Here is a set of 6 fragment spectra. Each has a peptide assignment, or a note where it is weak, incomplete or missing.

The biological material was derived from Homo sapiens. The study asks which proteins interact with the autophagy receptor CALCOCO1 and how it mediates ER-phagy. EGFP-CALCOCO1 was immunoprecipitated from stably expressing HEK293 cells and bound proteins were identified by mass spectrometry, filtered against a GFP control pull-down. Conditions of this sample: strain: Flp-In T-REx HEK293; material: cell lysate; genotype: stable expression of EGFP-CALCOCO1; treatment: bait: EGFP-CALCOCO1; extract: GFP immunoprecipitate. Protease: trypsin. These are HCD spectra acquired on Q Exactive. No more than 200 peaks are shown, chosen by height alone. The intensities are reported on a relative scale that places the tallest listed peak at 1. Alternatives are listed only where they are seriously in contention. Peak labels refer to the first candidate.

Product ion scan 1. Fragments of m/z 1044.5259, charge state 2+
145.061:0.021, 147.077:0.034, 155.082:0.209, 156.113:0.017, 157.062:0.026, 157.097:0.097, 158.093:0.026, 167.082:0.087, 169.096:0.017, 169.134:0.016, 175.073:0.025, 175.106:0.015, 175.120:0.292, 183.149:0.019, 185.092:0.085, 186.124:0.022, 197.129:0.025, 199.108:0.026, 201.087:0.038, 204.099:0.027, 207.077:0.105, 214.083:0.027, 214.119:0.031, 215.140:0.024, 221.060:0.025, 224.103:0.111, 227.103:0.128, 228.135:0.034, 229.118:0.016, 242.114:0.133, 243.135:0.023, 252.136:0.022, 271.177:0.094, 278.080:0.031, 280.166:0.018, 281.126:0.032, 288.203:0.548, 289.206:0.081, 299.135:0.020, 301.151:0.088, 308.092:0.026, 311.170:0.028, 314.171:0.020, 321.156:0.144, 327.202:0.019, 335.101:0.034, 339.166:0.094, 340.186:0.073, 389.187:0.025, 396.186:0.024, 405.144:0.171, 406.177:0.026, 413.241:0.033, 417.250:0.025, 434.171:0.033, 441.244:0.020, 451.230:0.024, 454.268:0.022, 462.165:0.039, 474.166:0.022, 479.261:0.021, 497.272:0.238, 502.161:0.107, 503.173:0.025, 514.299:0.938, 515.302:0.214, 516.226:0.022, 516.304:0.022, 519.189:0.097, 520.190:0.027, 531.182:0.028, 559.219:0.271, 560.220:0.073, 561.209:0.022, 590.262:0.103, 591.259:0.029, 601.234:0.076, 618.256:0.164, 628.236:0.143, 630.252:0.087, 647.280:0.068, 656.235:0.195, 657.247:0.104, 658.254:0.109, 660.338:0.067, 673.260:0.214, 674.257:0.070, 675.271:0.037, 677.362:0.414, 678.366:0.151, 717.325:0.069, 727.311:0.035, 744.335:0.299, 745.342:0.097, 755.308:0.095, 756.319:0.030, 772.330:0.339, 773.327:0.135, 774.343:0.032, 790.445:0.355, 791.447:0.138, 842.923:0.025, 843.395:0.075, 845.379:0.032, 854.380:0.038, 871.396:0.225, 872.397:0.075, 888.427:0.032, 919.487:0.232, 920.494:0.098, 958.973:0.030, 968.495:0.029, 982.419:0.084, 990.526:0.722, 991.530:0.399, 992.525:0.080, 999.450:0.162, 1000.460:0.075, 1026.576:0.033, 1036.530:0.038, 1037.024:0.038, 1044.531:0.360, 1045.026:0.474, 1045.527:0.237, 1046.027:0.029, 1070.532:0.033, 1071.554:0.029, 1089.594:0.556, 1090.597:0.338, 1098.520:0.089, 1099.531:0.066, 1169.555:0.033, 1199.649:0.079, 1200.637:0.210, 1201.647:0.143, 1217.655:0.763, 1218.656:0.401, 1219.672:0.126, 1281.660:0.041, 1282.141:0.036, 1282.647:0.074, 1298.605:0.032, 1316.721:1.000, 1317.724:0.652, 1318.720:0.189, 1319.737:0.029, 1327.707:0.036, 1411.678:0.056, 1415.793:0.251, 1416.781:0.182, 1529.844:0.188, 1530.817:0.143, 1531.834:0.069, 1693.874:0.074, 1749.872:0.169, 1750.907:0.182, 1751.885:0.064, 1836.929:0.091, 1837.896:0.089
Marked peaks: no assignments
Hits: unassigned

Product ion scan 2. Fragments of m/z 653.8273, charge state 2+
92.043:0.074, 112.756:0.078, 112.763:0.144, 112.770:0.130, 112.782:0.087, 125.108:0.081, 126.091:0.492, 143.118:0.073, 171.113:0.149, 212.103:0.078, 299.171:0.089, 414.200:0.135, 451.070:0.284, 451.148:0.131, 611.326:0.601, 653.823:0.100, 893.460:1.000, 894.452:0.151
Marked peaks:
611.326	y5
893.460	y8
171.113	b1
299.171	b2
414.200	b3
143.118	a1
212.103	internal PN
Hits:
1) [+42.0106]-KQDPNAPPQNR (confidence 35%)
2) K[+42.0106]QDPNAPPQNR (confidence 5%)

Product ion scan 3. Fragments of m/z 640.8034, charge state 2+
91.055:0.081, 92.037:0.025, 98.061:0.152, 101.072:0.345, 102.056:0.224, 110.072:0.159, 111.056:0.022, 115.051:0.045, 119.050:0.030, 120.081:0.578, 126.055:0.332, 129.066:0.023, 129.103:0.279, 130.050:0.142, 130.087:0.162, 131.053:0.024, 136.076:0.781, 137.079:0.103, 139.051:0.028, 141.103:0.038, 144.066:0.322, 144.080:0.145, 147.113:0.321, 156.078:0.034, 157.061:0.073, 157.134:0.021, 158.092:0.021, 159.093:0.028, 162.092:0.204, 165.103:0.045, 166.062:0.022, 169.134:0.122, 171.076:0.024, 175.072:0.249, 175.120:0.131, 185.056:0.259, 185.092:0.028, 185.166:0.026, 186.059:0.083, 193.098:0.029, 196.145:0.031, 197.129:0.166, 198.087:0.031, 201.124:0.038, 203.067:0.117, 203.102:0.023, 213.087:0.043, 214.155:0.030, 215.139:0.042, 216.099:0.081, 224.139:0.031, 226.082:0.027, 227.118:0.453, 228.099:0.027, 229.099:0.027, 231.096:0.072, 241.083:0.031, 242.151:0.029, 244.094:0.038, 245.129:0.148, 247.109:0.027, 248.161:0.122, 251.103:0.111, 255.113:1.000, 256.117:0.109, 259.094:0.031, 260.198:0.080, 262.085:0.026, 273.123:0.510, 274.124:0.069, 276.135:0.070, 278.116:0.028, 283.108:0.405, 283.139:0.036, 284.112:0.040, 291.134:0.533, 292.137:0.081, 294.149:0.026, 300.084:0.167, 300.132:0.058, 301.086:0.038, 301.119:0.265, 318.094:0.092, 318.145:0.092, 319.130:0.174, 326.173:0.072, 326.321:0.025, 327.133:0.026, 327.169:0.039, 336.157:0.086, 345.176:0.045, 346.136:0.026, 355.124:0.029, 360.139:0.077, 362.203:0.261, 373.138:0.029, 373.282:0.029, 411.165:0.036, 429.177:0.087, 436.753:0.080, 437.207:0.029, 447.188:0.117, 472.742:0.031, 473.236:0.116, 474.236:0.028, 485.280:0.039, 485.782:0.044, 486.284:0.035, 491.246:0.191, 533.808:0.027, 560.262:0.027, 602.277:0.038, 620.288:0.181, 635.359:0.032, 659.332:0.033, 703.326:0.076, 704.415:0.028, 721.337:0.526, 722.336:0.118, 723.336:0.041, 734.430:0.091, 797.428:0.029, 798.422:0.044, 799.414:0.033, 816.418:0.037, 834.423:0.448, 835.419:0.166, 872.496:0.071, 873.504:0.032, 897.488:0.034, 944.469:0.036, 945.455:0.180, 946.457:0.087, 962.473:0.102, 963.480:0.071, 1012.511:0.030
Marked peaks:
147.113	y1
248.161	y2
362.203	y3
491.246	y4
620.288	y5
721.337	y6
834.423	y7
962.473	y8
319.130	b2
447.188	b3
129.103	y1-H2O
130.087	y1-NH3
345.176	y3-NH3
473.236	y4-H2O
602.277	y5-H2O
703.326	y6-H2O
816.418	y7-H2O
944.469	y8-H2O
945.455	y8-NH3
472.742	y8-H2O++
301.119	b2-H2O
429.177	b3-H2O
144.066	a1
291.134	a2
355.124	internal EEN-H2O
360.139	internal TEE
373.138	internal EEN
101.072	imm Q
102.056	imm E
120.081	imm F
292.137	a2 isotope
474.236	y4-H2O isotope
722.336	y6 isotope
723.336	y6 2nd isotope
835.419	y7 isotope
946.457	y8-NH3 isotope
963.480	y8 isotope
Hits:
1) [+42.0106]-EFQLTEENTK (confidence 75%)

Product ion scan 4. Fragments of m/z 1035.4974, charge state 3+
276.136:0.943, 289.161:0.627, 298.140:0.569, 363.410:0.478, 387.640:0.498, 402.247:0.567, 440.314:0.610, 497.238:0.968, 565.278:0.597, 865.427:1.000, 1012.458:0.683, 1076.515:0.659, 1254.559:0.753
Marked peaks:
289.161	y3
402.247	y4
565.278	y5
865.427	y8
1012.458	y9
276.136	b3
1076.515	y10-CH4SO
298.140	internal PEA
497.238	internal PEAAQ
Hits:
1) GFAFVEYEVPEAAQLALEQM[+15.9949]NSVM[+31.9898]LGGR (confidence 40%)

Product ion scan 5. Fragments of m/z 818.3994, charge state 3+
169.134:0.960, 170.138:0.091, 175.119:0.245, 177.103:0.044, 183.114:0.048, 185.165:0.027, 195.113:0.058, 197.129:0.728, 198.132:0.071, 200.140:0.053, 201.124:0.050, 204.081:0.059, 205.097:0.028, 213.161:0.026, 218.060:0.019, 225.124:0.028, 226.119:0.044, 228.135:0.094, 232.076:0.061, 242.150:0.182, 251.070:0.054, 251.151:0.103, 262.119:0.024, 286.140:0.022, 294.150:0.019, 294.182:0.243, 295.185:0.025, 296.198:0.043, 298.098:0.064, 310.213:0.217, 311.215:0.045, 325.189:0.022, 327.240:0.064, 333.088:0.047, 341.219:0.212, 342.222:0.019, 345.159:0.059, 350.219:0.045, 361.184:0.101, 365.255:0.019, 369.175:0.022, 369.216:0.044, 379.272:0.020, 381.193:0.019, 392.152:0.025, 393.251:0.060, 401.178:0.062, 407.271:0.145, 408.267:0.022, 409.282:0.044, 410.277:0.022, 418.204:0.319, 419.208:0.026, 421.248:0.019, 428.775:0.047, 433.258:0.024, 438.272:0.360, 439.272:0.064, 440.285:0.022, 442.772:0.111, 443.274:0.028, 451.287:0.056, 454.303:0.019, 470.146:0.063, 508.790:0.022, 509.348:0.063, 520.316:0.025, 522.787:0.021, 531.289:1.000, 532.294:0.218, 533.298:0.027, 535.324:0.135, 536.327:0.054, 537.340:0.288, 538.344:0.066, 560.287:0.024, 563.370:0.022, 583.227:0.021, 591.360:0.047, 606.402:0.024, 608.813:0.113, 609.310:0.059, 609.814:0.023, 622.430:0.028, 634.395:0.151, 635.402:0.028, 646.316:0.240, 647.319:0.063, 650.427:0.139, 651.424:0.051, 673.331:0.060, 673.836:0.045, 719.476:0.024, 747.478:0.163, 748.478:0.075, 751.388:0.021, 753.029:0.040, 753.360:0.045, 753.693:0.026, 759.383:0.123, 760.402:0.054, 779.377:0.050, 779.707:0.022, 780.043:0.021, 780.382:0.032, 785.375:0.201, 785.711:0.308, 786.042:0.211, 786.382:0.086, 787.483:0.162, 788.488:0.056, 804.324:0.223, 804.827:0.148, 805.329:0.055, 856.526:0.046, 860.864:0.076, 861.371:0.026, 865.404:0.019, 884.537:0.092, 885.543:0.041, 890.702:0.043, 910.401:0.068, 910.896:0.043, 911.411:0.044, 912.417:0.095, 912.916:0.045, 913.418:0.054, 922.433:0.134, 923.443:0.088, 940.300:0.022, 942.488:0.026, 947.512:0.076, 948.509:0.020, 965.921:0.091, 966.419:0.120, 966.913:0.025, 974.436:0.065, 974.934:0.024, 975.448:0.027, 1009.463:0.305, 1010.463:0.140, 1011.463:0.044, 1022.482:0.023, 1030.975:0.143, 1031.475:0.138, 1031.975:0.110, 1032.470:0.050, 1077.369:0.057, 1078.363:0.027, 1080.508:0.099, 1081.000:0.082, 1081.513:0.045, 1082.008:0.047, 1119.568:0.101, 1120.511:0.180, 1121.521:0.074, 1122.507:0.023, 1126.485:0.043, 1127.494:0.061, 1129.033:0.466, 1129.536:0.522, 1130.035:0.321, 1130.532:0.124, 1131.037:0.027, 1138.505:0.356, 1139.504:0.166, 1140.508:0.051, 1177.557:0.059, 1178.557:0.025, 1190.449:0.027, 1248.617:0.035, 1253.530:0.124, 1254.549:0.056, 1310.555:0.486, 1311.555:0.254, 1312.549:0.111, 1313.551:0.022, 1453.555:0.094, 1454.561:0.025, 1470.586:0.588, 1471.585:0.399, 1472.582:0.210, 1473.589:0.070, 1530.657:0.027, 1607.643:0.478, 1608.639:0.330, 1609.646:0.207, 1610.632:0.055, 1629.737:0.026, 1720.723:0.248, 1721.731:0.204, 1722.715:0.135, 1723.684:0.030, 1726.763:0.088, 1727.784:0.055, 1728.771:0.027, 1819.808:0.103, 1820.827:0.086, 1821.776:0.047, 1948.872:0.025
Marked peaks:
175.119	y1
361.184	y3
418.204	y4
531.289	y5
646.316	y6
922.433	y8
1009.463	y9
1138.505	y10
1253.530	y11
1310.555	y12
1470.586	y13
1607.643	y14
804.324	y14++
1720.723	y15
860.864	y15++
1819.808	y16
910.401	y16++
974.436	y17++
1030.975	y18++
1080.508	y19++
1129.033	y20++
753.029	y20+++
1177.557	y21++
785.375	y21+++
197.129	b2
294.182	b3
393.251	b4
634.395	b6
401.178	y4-NH3
1453.555	y13-NH3
965.921	y17-NH3++
169.134	a2
365.255	a4
606.402	a6
185.165	internal VL-CO
195.113	internal PP
200.140	internal QV-CO
213.161	internal VL
218.060	internal C[+57.0215]G
228.135	internal QV
242.150	internal LQ
251.070	internal SM[+31.9898]
251.151	internal LH
286.140	internal DIG
298.098	internal HC[+57.0215]
310.213	internal PVL
333.088	internal C[+57.0215]GD
341.219	internal VLQ
350.219	internal VLH
392.152	internal M[+31.9898]LD
438.272	internal PVLQ
440.285	internal VLQV
454.303	internal LQVL
470.146	internal HC[+57.0215]GD
535.324	internal PPVLQ
537.340	internal PVLQV
650.427	internal PVLQVL
170.138	a2 isotope
198.132	b2 isotope
295.185	b3 isotope
311.215	internal PVL isotope
342.222	internal VLQ isotope
419.208	y4 isotope
439.272	internal PVLQ isotope
532.294	y5 isotope
533.298	y5 2nd isotope
536.327	internal PPVLQ isotope
538.344	internal PVLQV isotope
635.402	b6 isotope
647.319	y6 isotope
753.360	y20+++ isotope
753.693	y20+++ 2nd isotope
785.711	y21+++ isotope
786.042	y21+++ 2nd isotope
786.382	y21+++ 3rd isotope
804.827	y14++ isotope
805.329	y14++ 2nd isotope
861.371	y15++ isotope
910.896	y16++ isotope
923.443	y8 isotope
966.419	y17-NH3++ isotope
966.913	y17-NH3++ 2nd isotope
974.934	y17++ isotope
1010.463	y9 isotope
1011.463	y9 2nd isotope
1031.475	y18++ isotope
1031.975	y18++ 2nd isotope
1032.470	y18++ 3rd isotope
1081.000	y19++ isotope
1129.536	y20++ isotope
1130.035	y20++ 2nd isotope
1130.532	y20++ 3rd isotope
1139.504	y10 isotope
1140.508	y10 2nd isotope
1311.555	y12 isotope
1312.549	y12 2nd isotope
1313.551	y12 3rd isotope
1454.561	y13-NH3 isotope
1471.585	y13 isotope
1472.582	y13 2nd isotope
1473.589	y13 3rd isotope
1608.639	y14 isotope
1609.646	y14 2nd isotope
1721.731	y15 isotope
Hits:
1) VPPVLQVLHC[+57.0215]GDESM[+31.9898]LDIGGER (confidence 90%)

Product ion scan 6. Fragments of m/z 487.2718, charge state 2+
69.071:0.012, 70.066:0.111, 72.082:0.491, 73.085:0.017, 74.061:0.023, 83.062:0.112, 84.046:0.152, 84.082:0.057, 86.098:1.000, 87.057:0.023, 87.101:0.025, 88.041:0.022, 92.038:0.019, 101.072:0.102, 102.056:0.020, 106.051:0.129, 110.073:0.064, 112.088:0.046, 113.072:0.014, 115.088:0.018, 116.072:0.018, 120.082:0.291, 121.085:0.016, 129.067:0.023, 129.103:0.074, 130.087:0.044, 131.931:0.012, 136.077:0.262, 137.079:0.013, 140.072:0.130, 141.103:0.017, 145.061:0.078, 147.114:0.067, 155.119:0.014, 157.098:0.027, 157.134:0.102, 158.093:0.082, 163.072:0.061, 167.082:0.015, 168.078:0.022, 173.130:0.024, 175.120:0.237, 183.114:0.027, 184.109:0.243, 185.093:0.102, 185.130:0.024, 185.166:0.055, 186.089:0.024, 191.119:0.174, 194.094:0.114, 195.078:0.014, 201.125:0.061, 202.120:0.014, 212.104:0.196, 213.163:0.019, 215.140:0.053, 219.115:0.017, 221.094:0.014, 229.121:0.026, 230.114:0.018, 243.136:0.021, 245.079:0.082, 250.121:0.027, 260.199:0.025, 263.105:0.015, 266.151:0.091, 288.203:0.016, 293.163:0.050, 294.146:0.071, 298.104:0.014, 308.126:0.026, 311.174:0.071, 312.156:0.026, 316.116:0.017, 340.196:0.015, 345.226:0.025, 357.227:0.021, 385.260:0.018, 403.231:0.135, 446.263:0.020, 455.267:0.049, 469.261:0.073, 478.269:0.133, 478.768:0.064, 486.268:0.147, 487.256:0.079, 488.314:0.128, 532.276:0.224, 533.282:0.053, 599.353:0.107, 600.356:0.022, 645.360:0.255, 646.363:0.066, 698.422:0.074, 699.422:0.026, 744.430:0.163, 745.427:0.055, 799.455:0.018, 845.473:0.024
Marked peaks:
175.120	y1
288.203	y2
403.231	y3
532.276	y4
645.360	y5
744.430	y6
845.473	y7
230.114	b2
158.093	y1-NH3
212.104	b2-H2O
311.174	b3-H2O
312.156	b3-NH3
101.072	a1
202.120	a2
478.269	precursor-H2O++
173.130	internal TV-CO
183.114	internal TV-H2O
185.166	internal VL-CO
201.125	internal TV
213.163	internal VL
215.140	internal LE-CO
229.121	internal S[+27.9949]I
243.136	internal LE
245.079	internal ES[+27.9949]
72.082	imm V
74.061	imm T
84.046	imm E-H2O
86.098	imm L/I
102.056	imm E
112.088	imm R-NH3
73.085	imm V isotope
87.101	imm L/I isotope
478.768	precursor-H2O++ isotope
533.282	y4 isotope
646.363	y5 isotope
745.427	y6 isotope
Hits:
1) QTVLES[+27.9949]IR (confidence 90%)